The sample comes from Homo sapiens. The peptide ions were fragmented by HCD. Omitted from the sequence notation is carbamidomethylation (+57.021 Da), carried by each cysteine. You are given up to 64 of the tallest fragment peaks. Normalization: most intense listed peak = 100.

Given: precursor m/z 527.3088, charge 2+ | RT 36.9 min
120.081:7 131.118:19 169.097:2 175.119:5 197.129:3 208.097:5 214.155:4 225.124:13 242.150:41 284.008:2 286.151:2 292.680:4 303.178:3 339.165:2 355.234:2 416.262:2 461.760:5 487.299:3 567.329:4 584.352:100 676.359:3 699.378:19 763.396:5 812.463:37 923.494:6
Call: LQIDPAIQR (prob. 99%)
PTMs: none | Molecular formula: C46H80N14O14 | Precursor mass error: +4.9 ppm | Share of listed intensity explained: 85% | Order not fixed by the main ion series: L1-Q2
Ion assignments:
584.352 → y5
242.150 → b2
812.463 → y7
699.378 → y6
225.124 → b2-NH3
923.494 → y8-NH3
461.760 → y8-H2O++
175.119 → y1
292.680 → y5++
567.329 → y5-NH3
214.155 → a2
303.178 → y2
487.299 → y4
416.262 → y3
169.097 → internal PA
286.151 → y2-NH3
355.234 → b3